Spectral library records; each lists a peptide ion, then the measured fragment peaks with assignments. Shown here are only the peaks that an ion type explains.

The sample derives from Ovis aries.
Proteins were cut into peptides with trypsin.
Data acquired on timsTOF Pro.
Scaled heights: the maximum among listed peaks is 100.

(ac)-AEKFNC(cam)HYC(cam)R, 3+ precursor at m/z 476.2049
335.150 ... 20 <y2>
455.178 ... 33 <y6++>
498.214 ... 100 <y3>
518.257 ... 16 <b4>
520.195 ... 31 <y7-NH3++>
528.710 ... 58 <y7++>
529.214 ... 62 <y7++ iso1>
592.757 ... 38 <y8++>
632.311 ... 19 <b5>
635.281 ... 26 <y4>
Conf.: high

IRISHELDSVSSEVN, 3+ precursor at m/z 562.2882
368.705 ... 28 <b6++>
425.258 ... 21 <b7++>
482.765 ... 46 <b8++>
517.275 ... 89 <b9-H2O++>
517.770 ... 35 <b9-NH3++>
526.282 ... 100 <b9++>
566.809 ... 52 <b10-H2O++>
607.365 ... 25 <b5>
610.327 ... 79 <b11-H2O++>
610.817 ... 37 <b11-NH3++>
619.334 ... 59 <b11++>
654.344 ... 57 <b12-NH3++>
718.366 ... 27 <b13-H2O++>
718.874 ... 30 <b13-H2O++ iso1>
727.369 ... 32 <b13++>
Conf.: high

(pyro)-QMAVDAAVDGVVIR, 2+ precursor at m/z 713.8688
314.114 ... 15 <b3>
385.193 ... 37 <a4>
387.272 ... 16 <y3>
413.185 ... 22 <b4>
486.341 ... 20 <y4>
528.211 ... 100 <b5>
543.358 ... 42 <y5>
599.249 ... 50 <b6>
658.389 ... 59 <y6>
757.458 ... 69 <y7>
828.497 ... 60 <y8>
899.531 ... 24 <y9>
1014.552 ... 22 <y10>
Conf.: high

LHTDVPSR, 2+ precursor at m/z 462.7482
251.153 ... 14 <b2>
342.177 ... 19 <y3-NH3>
397.200 ... 59 <y7-H2O++>
406.210 ... 17 <y7++>
453.741 ... 17 <precursor-H2O++>
458.274 ... 100 <y4>
556.272 ... 7 <y5-NH3>
573.300 ... 27 <y5>
656.343 ... 10 <y6-H2O>
674.345 ... 95 <y6>
Conf.: high